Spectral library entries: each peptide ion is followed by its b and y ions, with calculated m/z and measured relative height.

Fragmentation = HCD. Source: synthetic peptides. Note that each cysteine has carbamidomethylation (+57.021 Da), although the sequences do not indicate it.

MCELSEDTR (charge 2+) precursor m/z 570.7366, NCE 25
175.119	6	y_1
276.167	37	y_2
292.078	66	b_2
391.194	6	y_3
421.121	43	b_3
505.216	46	y_8^2+
520.236	11	y_4
534.205	14	b_4
607.268	66	y_5
720.352	51	y_6
849.395	100	y_7
865.307	6	b_7
1009.425	29	y_8

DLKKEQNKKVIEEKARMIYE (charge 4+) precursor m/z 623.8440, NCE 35
148.060	100	y_1
229.118	13	b_2
311.124	40	y_2
455.744	5	y_7^2+
485.284	13	b_12^3+
492.777	7	b_8^2+
520.266	6	y_8^2+
546.308	6	y_13^3+
556.825	24	b_9^2+
570.996	6	b_14^3+
614.351	16	b_5
646.709	15	b_16^3+
662.901	12	b_11^2+
690.389	17	b_17^3+
690.863	8	y_11^2+
711.349	5	y_5
712.721	14	y_17^3+
727.422	16	b_12^2+
728.084	21	b_18^3+
754.911	12	y_12^2+
755.419	20	y_18^3+
782.387	33	y_6
910.482	9	y_7
1168.567	7	y_9

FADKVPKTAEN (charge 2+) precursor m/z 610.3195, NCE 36
133.061	21	y_1
219.113	24	b_2
262.103	6	y_2
334.140	15	b_3
462.235	19	b_4
561.303	41	b_5
659.336	100	y_6
758.404	18	y_7
886.499	9	y_8
1001.526	7	y_9

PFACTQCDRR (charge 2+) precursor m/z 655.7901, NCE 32
175.119	48	y_1
245.128	33	b_2
316.166	25	b_3
331.220	100	y_2
476.196	14	b_4
498.211	6	y_7^2+
533.729	18	y_8^2+
577.244	4	b_5
606.278	3	y_4
607.264	20	y_9^2+
705.302	4	b_6
980.360	43	b_8
1066.452	3	y_8
1136.461	13	b_9

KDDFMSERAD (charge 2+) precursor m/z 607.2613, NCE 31
134.045	2	y_1
205.082	3	y_2
244.129	24	b_2
359.156	29	b_3
361.183	14	y_3
490.226	9	y_4
505.224	12	b_8^2+
506.225	5	b_4
540.743	10	b_9^2+
577.258	54	y_5
637.265	7	b_5
708.298	55	y_6
855.367	62	y_7
970.393	67	y_8
1085.420	100	y_9

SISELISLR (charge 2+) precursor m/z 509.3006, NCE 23
175.119	2	y_1
201.123	40	b_2
288.155	6	b_3
288.203	2	y_2
375.235	17	y_3
409.243	10	y_7^2+
417.198	5	b_4
465.785	1	y_8^2+
488.319	23	y_4
530.282	6	b_5
601.403	17	y_5
643.366	2	b_6
730.446	10	y_6
817.478	100	y_7

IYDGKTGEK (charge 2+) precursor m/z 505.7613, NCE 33
147.113	25	y_1
277.155	8	b_2
310.174	4	y_6^2+
333.177	11	y_3
367.688	6	y_7^2+
392.182	4	b_3
434.225	27	y_4
449.219	20	y_8^2+
562.320	5	y_5
619.341	40	y_6
734.368	100	y_7
735.367	28	b_7
864.410	3	b_8
897.431	73	y_8